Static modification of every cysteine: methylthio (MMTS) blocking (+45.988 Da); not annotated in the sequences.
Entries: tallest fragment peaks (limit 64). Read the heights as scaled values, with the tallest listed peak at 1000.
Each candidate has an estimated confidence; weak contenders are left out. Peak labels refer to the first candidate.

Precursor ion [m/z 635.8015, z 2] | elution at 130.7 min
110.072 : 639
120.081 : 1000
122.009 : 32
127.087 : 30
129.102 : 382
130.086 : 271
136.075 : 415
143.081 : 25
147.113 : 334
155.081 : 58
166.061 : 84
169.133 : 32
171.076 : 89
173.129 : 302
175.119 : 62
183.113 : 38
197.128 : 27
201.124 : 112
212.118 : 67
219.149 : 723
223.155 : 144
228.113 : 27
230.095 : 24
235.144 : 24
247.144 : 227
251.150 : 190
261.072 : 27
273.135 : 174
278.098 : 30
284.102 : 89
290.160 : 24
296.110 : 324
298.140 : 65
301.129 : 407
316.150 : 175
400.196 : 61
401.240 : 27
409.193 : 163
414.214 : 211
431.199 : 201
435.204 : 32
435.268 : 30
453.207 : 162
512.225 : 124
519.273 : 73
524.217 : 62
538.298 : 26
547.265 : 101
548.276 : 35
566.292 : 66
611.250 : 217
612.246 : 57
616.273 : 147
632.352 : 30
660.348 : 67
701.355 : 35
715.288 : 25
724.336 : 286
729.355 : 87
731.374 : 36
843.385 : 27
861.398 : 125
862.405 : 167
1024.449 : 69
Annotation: {"147.113": "y1", "296.110": "y2", "409.193": "y3", "524.217": "y4", "611.250": "y5", "724.336": "y6", "861.398": "y7", "431.199": "y7^2", "1024.449": "y8", "247.144": "b2", "547.265": "b4", "660.348": "b5", "862.405": "b7", "129.102": "y1-18", "130.086": "y1-17", "278.098": "y2-18", "843.385": "y7-18", "219.149": "a2", "519.273": "a4", "632.352": "a5", "173.129": "LS-28 internal", "183.113": "LS-18 internal", "201.124": "LS internal", "223.155": "HL-28 internal", "251.150": "HL internal", "273.135": "YH-28 internal", "298.140": "LSD-18 internal", "301.129": "YH internal", "316.150": "LSD internal", "400.196": "VYH internal", "414.214": "YHL internal", "453.207": "HLSD internal", "110.072": "Imm-H", "120.081": "Imm-F", "136.075": "Imm-Y"}
Leading candidate: FVYHLSDLCK, 0.99
Modifications: only the fixed ones; Calculated monoisotopic mass: 1269.5886 Da; Share of listed intensity explained: 85%; From protein: Immunoglobulin J chain (JCHAIN, P01591); Location: 83-92; Species: Homo sapiens; Neutral mass: 1269.588 Da; Residues whose order the peaks leave open: F1-V2

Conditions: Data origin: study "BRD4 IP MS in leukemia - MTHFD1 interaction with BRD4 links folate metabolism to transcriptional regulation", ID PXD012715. Taxonomy: Homo sapiens. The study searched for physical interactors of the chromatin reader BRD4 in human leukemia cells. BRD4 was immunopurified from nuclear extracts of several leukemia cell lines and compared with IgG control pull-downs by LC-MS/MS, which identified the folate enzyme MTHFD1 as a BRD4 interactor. Experimental condition: material: nuclear extract of leukemia cells; treatment: IgG control pull-down; extract: BRD4 immunopurification, on-bead digest. Proteolytic enzyme: trypsin. MS2 spectra: HCD, acquired on Q Exactive.